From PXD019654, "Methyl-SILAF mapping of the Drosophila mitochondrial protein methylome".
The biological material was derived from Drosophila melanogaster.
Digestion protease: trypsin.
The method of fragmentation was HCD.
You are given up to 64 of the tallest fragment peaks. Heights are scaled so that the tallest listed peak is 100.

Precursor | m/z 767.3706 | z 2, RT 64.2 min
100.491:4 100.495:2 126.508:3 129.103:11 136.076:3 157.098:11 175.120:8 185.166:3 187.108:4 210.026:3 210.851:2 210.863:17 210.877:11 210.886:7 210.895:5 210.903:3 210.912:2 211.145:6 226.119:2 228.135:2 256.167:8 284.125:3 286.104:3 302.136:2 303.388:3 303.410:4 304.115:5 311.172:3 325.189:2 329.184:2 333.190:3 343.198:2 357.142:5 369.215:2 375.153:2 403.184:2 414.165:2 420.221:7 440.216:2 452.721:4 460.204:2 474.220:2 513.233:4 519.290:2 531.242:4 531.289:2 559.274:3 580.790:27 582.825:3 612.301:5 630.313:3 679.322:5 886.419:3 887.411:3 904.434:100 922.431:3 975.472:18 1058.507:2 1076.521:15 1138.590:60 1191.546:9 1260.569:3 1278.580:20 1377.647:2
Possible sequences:
1. GVVSDTAPQC[Carbamidomethyl]VSSAR, firm
PTMs: carbamidomethylation on C10; Formula: C61H104N20O24S; Backbone bonds with an ion: 11 of 14; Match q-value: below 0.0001; Organism: Drosophila melanogaster; Neutral mass: 1532.727 Da; Order not fixed by the main ion series: G1-V2, P8-Q9, S13-A14
What each peak is:
904.434 y8
1278.580 y12
975.472 y9
1076.521 y10
157.098 b2
129.103 a2
1191.546 y11
256.167 b3
175.120 y1
420.221 y4
612.301 b7-18
679.322 y6
304.115 int(SDT)
452.721 y8^2+
187.108 int(VS)
286.104 int(SDT-18)
887.411 y8-17
559.274 b6
284.125 int(VSD-18)
630.313 b7
1260.569 y12-18
886.419 y8-18
333.190 y3
519.290 y5
375.153 int(SDTA)
302.136 int(VSD)
1377.647 y13
325.189 b4-18
1058.507 y10-18
226.119 int(PQ)
343.198 b4
440.216 b5-18
403.184 int(VSDT)